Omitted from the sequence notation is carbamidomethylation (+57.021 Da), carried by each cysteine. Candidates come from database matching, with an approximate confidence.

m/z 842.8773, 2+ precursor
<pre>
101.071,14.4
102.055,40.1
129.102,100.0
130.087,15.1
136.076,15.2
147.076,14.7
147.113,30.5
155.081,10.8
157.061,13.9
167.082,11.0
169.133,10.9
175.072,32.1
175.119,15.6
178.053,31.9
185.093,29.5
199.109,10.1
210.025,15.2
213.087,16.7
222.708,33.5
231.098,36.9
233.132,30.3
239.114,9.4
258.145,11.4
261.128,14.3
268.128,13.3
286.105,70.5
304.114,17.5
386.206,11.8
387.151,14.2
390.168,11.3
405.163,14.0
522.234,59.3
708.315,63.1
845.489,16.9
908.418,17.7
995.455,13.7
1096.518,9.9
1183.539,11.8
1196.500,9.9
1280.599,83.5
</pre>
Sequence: SSETPSTSTVWGGTCK
ID confidence: 99%
PTMs: only the fixed ones
Formula: C69H109N19O28S
Protein match: S1 RNA-binding domain-containing protein 1 (SRBD1, Q8N5C6)
Location: 151-166
Organism: Homo sapiens
Precursor neutral mass: 1683.740 Da
Residues the ladder does not order: S8-V10, G12-C15
Ions assigned:
- 102.055: Imm-E
- 129.102: y1-H2O
- 130.087: y1-NH3
- 147.076: a2
- 147.113: y1
- 157.061: b2-H2O
- 167.082: PS-H2O internal
- 175.072: b2
- 185.093: PS internal
- 199.109: TP internal
- 213.087: ET-H2O internal
- 231.098: ET internal
- 286.105: b3-H2O
- 304.114: b3
- 387.151: b4-H2O
- 405.163: b4
- 522.234: y5
- 708.315: y6
- 995.455: y9
- 1096.518: y10
- 1183.539: y11
- 1280.599: y12

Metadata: This sample is of Homo sapiens origin. The sample: material: colon tissue; method: LC-MS/MS, Q Exactive HF. The spectra were recorded with HCD fragmentation.